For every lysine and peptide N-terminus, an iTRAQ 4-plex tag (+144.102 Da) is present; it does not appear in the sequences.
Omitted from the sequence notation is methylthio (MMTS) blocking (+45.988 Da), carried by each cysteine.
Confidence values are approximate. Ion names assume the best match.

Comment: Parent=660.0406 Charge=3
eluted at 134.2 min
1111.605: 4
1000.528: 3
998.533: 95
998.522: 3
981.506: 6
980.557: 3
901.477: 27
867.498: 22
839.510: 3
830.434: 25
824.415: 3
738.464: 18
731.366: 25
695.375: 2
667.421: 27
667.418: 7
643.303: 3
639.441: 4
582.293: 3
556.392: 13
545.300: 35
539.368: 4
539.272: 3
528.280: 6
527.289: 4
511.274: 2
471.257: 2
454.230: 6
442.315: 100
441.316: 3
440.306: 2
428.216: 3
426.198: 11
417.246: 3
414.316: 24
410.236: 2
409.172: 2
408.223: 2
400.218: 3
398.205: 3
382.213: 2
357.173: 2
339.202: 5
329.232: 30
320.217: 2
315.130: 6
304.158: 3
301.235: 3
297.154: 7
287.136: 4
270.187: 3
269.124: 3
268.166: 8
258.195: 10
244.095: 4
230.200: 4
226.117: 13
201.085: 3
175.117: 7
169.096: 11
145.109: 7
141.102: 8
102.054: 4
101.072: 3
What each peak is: 101.072 (imm(Q)) | 102.054 (imm(E)) | 141.102 (int. PA-CO) | 145.109 (cleaved tag) | 169.096 (int. PA) | 175.117 (y1) | 201.085 (int. AE) | 226.117 (int. PQ) | 230.200 (a1) | 258.195 (b1) | 268.166 (int. PAV) | 287.136 (y2-NH3) | 297.154 (int. PQA) | 301.235 (a2) | 304.158 (y2) | 315.130 (int. ADQ) | 329.232 (b2) | 339.202 (int. LPQ) | 357.173 (int. DQL) | 400.218 (y3-NH3) | 410.236 (int. ALPQ) | 414.316 (a3) | 417.246 (y3) | 426.198 (int. PQAE) | 428.216 (int. ADQL) | 442.315 (b3) | 454.230 (int. PAVAD) | 527.289 (y4-H2O) | 528.280 (y4-NH3) | 539.368 (b4) | 545.300 (y4) | 643.303 (y5-NH3) | 667.421 (b5) | 731.366 (y6) | 738.464 (b6) | 830.434 (y7) | 839.510 (a7) | 867.498 (b7) | 901.477 (y8) | 981.506 (y9-NH3) | 998.522 (y9) | 1111.605 (y10)
Peptide: IALPQAEIPAVADQLER
Confidence: confident, 99%
Mods: only the fixed ones
Formula: C85[13C]3H148N23[15N]O27
Monoisotopic mass: 1977.1017 Da
Protein match: Aspartyl/glutamyl-tRNA(Asn/Gln) amidotransferase subunit C (gatC, B5EKF7)
Organism: Acidithiobacillus ferrooxidans

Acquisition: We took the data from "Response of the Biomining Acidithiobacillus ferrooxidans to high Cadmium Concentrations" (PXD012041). Origin (species): Acidithiobacillus ferrooxidans ATCC 53993. Cells washed, sonicated; proteins precipitated, reduced (TCEP), alkylated (MMTS), trypsin-digested, iTRAQ 4-plex labelled (114 control, 115 adapted 100 mM CdSO4, 116 75 mM CdSO4 shock), pooled; nanoLC C18 250 min gradient, TripleTOF 5600 IDA. Sample details: strain: ATCC 53993; material: cells; itraq mix: control (114), adapted to 100 mM CdSO4 (115), 60 min shock in 75 mM CdSO4 (116). Proteins were digested with trypsin. Note that the instrument was TripleTOF 5600.